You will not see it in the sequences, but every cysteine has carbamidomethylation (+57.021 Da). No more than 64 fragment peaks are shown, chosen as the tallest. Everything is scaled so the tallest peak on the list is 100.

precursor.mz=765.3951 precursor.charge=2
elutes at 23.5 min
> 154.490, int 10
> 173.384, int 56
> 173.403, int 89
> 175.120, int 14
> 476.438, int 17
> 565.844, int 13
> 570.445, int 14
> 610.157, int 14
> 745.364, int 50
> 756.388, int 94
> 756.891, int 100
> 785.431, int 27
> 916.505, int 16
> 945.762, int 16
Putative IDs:
1. YRNPVDPLDERR, 0.60
Precursor neutral mass: 1528.776 Da
Identified fragments:
175.120  y1
745.364  b6
756.388  prec-H2O^2
756.891  prec-NH3^2
785.431  y6

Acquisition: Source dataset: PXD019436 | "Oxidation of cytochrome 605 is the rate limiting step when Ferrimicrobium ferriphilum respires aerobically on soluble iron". Species sampled: Ferrimicrobium acidiphilum DSM 19497. The sample was digested using trypsin. Which instrument and fragmentation? Orbitrap Fusion and HCD.